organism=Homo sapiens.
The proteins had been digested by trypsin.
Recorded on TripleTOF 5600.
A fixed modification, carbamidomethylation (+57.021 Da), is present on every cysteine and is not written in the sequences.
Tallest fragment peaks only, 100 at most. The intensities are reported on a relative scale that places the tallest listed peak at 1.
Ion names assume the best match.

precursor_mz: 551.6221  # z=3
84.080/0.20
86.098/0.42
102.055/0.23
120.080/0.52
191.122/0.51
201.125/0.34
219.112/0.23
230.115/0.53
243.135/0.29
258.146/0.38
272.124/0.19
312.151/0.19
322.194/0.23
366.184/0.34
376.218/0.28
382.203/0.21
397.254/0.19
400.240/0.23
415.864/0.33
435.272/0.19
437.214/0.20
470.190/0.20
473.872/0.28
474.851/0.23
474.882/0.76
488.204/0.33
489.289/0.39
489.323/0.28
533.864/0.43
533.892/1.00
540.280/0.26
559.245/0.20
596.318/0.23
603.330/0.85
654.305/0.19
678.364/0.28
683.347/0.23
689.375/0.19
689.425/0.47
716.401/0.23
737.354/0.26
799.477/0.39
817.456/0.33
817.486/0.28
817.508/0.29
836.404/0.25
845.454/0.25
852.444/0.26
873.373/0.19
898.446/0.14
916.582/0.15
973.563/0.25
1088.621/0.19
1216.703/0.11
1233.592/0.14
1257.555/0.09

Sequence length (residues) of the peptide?
Length: 15 residues.

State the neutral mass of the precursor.
1651.844 Da. Working: subtract the proton mass 1.00728 from the m/z, then multiply by 3.

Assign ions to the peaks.
| m/z | ion |
|---|---|
| 376.218 | y3 +TQK |
| 689.425 | y6 +SLL |
| 817.486 | y7 +Q |
| 973.563 | y9 +GV |
| 219.112 | b2 +AF |
| 366.184 | b3 +F |
| 437.214 | b4 +A |
| 836.404 | b8 |
| 258.146 | y2-NH3 |
| 799.477 | y7-H2O |
| 400.240 | y7-H2O^2+ |
| 191.122 | a2 |
| 272.124 | int. DGV |
| 84.080 | imm(K-NH3) |
| 86.098 | imm(L/I) |
| 120.080 | imm(F) |

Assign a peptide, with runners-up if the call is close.
AFFAQDGVQSLLTQK
ID confidence: 0.90
Lower-ranked matches: none in contention

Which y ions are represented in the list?
y3, y6, y7 and y9.

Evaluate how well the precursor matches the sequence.
The mass error is -7.6 ppm, as the calculated m/z is 551.6263.

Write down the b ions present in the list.
b2, b3, b4 and b8.

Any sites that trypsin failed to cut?
None were missed.